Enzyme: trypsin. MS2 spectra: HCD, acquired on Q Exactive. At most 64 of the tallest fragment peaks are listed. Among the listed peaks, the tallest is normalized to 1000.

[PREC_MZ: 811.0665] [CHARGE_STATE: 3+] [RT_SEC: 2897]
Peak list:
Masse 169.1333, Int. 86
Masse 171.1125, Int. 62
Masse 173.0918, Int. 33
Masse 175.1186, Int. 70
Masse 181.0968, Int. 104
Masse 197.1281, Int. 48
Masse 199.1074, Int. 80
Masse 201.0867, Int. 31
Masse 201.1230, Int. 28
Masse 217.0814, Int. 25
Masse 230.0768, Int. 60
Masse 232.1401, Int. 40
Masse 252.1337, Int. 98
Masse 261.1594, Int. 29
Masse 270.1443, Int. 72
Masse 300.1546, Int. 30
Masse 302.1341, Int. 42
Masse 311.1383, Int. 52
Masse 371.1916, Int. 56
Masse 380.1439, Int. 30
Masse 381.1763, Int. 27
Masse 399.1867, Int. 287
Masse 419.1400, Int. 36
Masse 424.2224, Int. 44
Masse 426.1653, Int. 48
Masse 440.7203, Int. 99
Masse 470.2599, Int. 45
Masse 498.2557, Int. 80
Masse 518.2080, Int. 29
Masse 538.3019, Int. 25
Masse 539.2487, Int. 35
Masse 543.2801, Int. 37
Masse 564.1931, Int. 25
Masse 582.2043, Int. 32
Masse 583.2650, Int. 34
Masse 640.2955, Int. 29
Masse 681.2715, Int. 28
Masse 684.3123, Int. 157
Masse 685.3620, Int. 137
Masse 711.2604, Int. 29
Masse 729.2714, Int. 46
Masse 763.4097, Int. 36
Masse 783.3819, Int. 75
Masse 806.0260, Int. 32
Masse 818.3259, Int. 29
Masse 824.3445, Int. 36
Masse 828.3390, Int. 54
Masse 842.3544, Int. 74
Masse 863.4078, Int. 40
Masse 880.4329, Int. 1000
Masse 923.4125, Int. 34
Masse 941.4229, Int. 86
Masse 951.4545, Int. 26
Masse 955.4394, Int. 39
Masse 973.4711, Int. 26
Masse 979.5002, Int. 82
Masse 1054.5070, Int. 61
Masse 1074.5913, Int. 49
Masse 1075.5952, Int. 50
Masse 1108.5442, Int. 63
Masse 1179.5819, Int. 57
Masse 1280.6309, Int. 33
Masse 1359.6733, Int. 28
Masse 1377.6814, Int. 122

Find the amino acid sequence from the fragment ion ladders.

Neutral precursor mass: 2430.178 Da, from m/z 811.0665 at charge 3+.

For the y series, read from the C-terminus and start from water plus a proton (19.018):
y1 175.1186: +156.1008 = R
y 583.2650: +408.1464 = a stretch of undetermined residues
y 684.3123: +101.0473 = T
y 783.3819: +99.0696 = V
y 880.4329: +97.0510 = P
y 979.5002: +99.0673 = V
y 1108.5442: +129.0440 = E
y 1179.5819: +71.0377 = A
y 1280.6309: +101.0490 = T
y 1377.6814: +97.0505 = P
What is left from the last y ion to MH+: 1053.50 = a stretch of undetermined residues

b series from the N-terminal end, starting value H+ (1.007):
b 302.1341: +301.1268 = a stretch of undetermined residues
b 518.2080: +216.0739 = a mass that would fit D + T, or E + S
b 681.2715: +163.0635 = Y
b 828.3390: +147.0675 = F
b 941.4229: +113.0839 = L/I
b 1054.5070: +113.0841 = L/I

Putting the steps together: [gap 301.1268][gap 216.0739]YFLLPTAEVPVT[gap 408.1464]R. This is not a full sequence. Each L may be isoleucine.

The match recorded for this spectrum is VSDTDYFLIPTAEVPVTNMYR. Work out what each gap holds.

301.1268 = VSD (calculated 301.127)
216.0739 = TD (calculated 216.075)
408.1464 = NMY (calculated 408.147)
Its calculated mass is 2430.178 Da, and the precursor gives 2430.178.

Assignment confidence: 99%
Assigned peaks:
| m/z | ion |
|---|---|
| 169.13 | int VP-28 |
| 171.11 | int PT-28 |
| 173.09 | int TA |
| 175.12 | y1 |
| 181.10 | int PT-18 |
| 197.13 | int VP |
| 199.11 | int PT |
| 201.09 | int AE |
| 201.12 | int VT |
| 217.08 | int DT |
| 252.13 | int PTA-18 |
| 261.16 | int FL |
| 270.14 | int PTA |
| 300.15 | int AEV |
| 302.13 | b3 |
| 311.14 | int YF |
| 380.14 | int TDY |
| 399.19 | int PTAE |
| 419.14 | int SDTD |
| 424.22 | int YFL |
| 426.17 | int DYF |
| 440.72 | y7(2+) |
| 498.26 | int PTAEV |
| 518.21 | b5 |
| 539.25 | int DYFL |
| 583.27 | y4 |
| 681.27 | b6 |
| 684.31 | y5 |
| 783.38 | y6 |
| 828.34 | b7 |
| 863.41 | y7-17 |
| 880.43 | y7 |
| 923.41 | b8-18 |
| 941.42 | b8 |
| 979.50 | y8 |
| 1054.51 | b9 |
| 1108.54 | y9 |
| 1179.58 | y10 |
| 1280.63 | y11 |
| 1359.67 | y12-18 |
| 1377.68 | y12 |